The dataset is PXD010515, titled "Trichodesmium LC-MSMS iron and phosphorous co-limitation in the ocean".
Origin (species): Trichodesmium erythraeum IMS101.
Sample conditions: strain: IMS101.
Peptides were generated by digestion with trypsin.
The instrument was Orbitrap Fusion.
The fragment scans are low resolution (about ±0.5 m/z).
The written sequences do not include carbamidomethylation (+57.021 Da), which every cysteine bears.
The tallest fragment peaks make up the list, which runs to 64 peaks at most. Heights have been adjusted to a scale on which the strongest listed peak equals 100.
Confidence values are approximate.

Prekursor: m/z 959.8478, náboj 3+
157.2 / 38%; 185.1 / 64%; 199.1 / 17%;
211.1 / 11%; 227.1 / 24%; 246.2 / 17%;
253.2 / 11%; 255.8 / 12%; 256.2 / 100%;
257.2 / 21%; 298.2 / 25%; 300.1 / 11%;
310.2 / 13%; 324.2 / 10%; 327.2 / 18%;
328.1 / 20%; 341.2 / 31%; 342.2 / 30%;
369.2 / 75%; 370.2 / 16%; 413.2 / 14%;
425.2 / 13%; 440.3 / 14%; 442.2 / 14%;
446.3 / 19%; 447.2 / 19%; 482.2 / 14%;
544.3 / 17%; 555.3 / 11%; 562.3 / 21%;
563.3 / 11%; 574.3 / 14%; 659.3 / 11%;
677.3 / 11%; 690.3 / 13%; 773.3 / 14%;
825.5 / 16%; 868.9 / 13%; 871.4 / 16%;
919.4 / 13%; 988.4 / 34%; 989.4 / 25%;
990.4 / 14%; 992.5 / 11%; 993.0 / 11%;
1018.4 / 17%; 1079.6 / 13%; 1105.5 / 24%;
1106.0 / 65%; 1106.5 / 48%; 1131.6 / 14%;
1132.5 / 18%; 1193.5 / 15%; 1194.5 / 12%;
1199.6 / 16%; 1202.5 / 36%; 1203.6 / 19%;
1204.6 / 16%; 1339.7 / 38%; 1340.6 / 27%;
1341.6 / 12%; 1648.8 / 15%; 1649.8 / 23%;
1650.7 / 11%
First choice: ALAIIADPETFSPLVHALVNDEDTVVK
P(correct): 99%
Not ruled out: none in contention
Chemical formula: C130H209N31O42
Precursor error: +1.5 ppm
Share of listed intensity explained: 49%
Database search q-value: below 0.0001
Neutral mass: 2876.522 Da
Order not fixed by the main ion series: A1-L2, A6-D7, P8-E9, T10-S12, P13-V15, N20-D21, E22-D23, T24-V25, V26-K27
What each peak is:
m/z 256.2: b3
m/z 369.2: b4
m/z 1106.0: y20++
m/z 185.1: b2
m/z 157.2: a2
m/z 1339.7: y12
m/z 1202.5: y11
m/z 341.2: a4
m/z 1340.6: y12 M+1
m/z 446.3: y4
m/z 1203.6: y11 M+1
m/z 544.3: y5-NH3
m/z 1018.4: y9
m/z 246.2: y2
m/z 370.2: b4 M+1
m/z 1648.8: y15
m/z 482.2: b5
m/z 1131.6: y10
m/z 690.3: y6
m/z 868.9: y16++ or y24-H2O+++
m/z 919.4: y8
m/z 993.0: y18++